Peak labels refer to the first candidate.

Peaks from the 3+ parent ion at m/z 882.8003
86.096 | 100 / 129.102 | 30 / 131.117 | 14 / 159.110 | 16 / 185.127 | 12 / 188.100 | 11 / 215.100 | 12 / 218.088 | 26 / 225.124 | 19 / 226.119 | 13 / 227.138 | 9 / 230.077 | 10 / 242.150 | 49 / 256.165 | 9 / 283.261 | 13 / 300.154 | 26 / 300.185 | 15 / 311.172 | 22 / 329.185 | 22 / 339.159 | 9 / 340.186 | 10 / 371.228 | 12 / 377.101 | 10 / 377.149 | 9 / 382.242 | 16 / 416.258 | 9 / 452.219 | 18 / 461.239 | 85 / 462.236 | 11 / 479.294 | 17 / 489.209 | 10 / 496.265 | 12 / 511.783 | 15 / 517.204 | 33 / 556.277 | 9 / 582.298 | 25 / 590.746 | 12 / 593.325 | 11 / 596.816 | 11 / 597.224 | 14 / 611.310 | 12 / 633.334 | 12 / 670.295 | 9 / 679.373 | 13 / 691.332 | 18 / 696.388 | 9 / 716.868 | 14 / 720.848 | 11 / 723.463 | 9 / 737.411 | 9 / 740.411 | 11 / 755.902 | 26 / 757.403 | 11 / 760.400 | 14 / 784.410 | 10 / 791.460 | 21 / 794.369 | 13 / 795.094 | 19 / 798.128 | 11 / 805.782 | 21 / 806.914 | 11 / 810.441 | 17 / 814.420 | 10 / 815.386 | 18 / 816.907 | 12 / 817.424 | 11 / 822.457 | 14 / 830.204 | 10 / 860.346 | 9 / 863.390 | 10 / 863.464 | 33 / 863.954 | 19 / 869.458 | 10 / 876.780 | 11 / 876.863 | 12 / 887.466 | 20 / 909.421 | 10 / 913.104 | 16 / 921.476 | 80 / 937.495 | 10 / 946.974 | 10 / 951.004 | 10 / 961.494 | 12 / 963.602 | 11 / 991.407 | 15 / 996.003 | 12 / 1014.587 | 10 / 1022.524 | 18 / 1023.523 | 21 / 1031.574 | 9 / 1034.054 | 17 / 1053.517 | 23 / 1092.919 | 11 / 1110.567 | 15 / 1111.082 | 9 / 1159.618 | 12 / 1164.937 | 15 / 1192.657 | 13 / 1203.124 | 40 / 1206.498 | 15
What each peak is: 86.096 (immonium L/I), 225.124 (b2-17), 242.150 (b2), 311.172 (b3-18), 329.185 (b3), 340.186 (PEL internal), 371.228 (VGLT internal), 461.239 (y7^2), 582.298 (y4), 596.816 (y10^2), 737.411 (b7-18), 816.907 (y14^2), 863.464 (b16^2), 869.458 (b8-17), 876.780 (p-18^3), 921.476 (y7), 937.495 (y16-18^2), 996.003 (y17^2), 1022.524 (y8), 1023.523 (y8 M+1), 1053.517 (y18^2), 1159.618 (y20^2), 1192.657 (y10), 1203.124 (y21^2)
Best candidate: LQSVLDVMKPEDVGLTPELPYFR [90%]
Modified residues: none | Chemical formula: C121H192N28O36S | Calculated monoisotopic mass: 2645.3775 Da | Share of listed intensity explained: 39% | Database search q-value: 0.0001 | Protein: cysteine dioxygenase (L484_001946, W9SHQ8) | Protein positions: 69-91

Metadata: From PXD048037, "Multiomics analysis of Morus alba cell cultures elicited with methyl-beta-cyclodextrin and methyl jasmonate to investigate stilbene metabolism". Sample species: Morus alba. The sample: material: suspension culture cells; extract: total protein, phenol extraction, tryptic digest. Protein digestion was performed with trypsin. How were the spectra acquired? On 6550 iFunnel Q-TOF LC/MS, using CID.